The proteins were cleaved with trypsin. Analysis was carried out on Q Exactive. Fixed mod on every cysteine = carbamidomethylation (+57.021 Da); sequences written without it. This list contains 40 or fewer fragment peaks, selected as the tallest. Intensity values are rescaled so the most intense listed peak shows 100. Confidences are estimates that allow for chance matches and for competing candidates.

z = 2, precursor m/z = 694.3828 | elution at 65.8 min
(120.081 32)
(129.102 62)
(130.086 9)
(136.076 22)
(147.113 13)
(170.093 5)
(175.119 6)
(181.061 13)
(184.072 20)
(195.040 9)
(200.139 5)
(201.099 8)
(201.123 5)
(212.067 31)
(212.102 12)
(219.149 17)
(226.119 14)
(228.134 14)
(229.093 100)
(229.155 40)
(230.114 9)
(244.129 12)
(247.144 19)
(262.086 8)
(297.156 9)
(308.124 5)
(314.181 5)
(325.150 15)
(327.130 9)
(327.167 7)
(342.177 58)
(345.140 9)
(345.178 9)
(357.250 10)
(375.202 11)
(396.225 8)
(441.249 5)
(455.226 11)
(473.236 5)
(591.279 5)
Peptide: NNLVFVQTDKPI - 75%
Observed mass: 1386.751 Da
Peaks accounted for: 229.093 [b2], 342.177 [b3], 229.155 [y2], 120.081 [imm F], 212.067 [b2-NH3], 247.144 [internal-VF], 219.149 [internal-VF-CO], 325.150 [b3-NH3], 228.134 [internal-NL], 212.102 [internal-QT-H2O], 244.129 [internal-DK], 375.202 [internal-FVQ], 357.250 [y3], 327.130 [internal-QTD-H2O], 345.140 [internal-QTD], 345.178 [internal-TDK], 230.114 [internal-QT], 201.099 [a2], 327.167 [internal-TDK-H2O], 314.181 [a3], 441.249 [b4], 473.236 [internal-QTDK], 200.139 [internal-NL-CO]